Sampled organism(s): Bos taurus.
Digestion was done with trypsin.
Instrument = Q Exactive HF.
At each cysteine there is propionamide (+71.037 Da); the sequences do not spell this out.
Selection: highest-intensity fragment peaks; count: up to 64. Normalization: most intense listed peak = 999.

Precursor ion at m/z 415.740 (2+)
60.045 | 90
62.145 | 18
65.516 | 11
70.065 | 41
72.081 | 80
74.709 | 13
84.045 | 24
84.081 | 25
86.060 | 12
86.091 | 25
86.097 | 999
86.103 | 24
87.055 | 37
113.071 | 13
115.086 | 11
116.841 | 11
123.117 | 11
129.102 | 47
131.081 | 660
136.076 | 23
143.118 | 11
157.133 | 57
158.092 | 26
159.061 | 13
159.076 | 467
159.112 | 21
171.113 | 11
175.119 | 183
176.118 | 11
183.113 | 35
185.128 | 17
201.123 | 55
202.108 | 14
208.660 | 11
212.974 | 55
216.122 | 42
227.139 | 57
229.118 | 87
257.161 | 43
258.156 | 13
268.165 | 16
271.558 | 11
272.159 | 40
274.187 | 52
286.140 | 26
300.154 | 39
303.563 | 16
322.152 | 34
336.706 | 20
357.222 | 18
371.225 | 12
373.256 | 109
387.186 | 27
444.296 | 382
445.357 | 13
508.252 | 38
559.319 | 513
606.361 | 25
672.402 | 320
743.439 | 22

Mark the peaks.
- y1+ +R, 175.12
- y2+ +V, 274.19
- y3+ +V, 373.26
- y4+ +A, 444.30
- y5+ +D, 559.32
- y6+ +L, 672.40
- y6++, 336.71
- y7+ +A, 743.44
- b2+ +SA, 159.08
- b3+ +L, 272.16
- b4+ +D, 387.19
- y1-NH3+, 158.09
- y2-NH3+, 257.16
- a1+, 60.05
- a2+, 131.08
- internal-AV-CO, 143.12
- internal-AL-CO, 157.13
- internal-AV, 171.11
- internal-AL, 185.13
- internal-LD-CO, 201.12
- internal-LD, 229.12
- internal-DAV, 286.14
- internal-ALD, 300.15
- Imm-V, 72.08
- Imm-L/I, 86.10

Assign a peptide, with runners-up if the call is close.
SALDAVVR
Assignment confidence: 0.99
Other possibilities: none found